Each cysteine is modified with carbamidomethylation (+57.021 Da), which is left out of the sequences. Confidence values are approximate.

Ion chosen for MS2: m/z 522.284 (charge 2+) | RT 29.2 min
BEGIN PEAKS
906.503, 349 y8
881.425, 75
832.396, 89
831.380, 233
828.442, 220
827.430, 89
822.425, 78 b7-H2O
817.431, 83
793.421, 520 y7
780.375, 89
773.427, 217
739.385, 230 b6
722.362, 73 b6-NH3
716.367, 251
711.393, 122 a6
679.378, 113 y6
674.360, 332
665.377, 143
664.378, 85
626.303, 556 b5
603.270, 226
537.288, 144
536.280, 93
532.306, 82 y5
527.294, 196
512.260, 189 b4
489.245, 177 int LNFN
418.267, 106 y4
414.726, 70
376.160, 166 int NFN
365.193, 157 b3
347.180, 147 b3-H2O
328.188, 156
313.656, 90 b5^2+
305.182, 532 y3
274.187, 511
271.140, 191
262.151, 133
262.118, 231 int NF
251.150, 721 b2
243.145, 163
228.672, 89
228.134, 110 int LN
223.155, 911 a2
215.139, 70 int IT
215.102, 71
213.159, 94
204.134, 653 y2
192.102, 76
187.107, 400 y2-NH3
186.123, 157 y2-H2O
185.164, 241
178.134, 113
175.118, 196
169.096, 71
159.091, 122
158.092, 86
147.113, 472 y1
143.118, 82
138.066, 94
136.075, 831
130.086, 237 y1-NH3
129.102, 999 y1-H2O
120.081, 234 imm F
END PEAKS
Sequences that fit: {"HLNFNITGK": "99%"}
Mods: none
Chemical formula: C47H74N14O13
Calculated mass: 1042.5560 Da
Bond coverage: 8 of 8
Precursor neutral mass: 1042.553 Da
Order not fixed by the main ion series: none

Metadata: Digested with trypsin. Acquired on Q Exactive HF with HCD.